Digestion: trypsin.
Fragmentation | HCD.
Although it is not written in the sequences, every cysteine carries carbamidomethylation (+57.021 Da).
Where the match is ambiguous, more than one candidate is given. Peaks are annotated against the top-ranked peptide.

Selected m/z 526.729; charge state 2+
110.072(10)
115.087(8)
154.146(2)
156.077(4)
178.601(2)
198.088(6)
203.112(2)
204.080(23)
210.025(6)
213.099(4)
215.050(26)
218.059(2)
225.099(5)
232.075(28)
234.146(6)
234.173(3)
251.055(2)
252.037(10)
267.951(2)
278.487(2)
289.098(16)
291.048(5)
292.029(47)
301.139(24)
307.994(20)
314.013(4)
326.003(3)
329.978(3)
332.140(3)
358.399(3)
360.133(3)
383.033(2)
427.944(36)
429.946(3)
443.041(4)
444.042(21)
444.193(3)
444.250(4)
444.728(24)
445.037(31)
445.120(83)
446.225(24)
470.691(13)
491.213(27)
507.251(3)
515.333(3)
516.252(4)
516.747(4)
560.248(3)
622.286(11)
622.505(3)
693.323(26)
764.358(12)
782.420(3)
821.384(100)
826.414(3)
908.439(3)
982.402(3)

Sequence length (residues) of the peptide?
Length: 10 residues.

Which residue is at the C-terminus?
Residue: lysine (K).

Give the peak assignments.
| m/z | ion |
|---|---|
| 204.080 | a2 |
| 232.075 | b2 |
| 234.146 | y2 |
| 289.098 | b3 |
| 332.140 | a4 |
| 360.133 | b4 |
| 444.250 | y4-H2O |
| 491.213 | y9++ |
| 622.286 | y5 |
| 693.323 | y6 |
| 764.358 | y7 |
| 821.384 | y8 |

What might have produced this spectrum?
ACGAACEVSK
Conf.: 0.99
Runners-up: none

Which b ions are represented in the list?
b2, b3 and b4.

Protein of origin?
Rho GTPase-activating protein 21 (Arhgap21, A0A8I6GDA1), residues 19 to 28 (not unique: other genes encoding it, 1).